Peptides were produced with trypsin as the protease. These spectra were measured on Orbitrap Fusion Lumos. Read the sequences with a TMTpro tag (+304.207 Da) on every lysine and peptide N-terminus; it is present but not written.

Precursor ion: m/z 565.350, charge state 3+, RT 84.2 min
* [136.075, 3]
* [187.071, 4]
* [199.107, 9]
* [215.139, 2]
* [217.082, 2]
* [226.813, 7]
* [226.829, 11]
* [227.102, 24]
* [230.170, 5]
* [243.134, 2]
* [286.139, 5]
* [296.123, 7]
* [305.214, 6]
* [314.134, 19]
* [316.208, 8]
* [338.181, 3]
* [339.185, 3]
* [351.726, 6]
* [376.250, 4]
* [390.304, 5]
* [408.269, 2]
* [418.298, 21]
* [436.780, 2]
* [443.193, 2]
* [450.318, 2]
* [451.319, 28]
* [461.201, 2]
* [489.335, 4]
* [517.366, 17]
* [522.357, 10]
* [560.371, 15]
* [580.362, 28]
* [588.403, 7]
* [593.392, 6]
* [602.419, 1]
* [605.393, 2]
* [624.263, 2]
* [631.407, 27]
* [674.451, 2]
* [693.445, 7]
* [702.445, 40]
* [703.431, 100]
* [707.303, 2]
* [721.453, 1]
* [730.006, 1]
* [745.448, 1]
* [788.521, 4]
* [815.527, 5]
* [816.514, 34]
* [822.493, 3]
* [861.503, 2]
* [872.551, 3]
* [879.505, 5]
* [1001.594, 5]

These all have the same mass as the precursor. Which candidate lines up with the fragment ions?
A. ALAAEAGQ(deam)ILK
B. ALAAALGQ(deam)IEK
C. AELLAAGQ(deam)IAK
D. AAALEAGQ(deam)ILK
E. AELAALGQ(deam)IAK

Option B, ALAAALGQ(deam)IEK. Matching b and y ions: 5 for A, 13 for B, 3 for C, 3 for D and 3 for E.

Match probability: 99%
Marked peaks: intact tag = 305.214, b1 = 376.250, y1 = 451.319, b2 = 489.335, b3 = 560.371, y2 = 580.362, b4 = 631.407, a5 = 674.451, y3 = 693.445, b5 = 702.445, b6 = 815.527, y4 = 822.493, y5-H2O = 861.503, b7 = 872.551, y5 = 879.505, b8 = 1001.594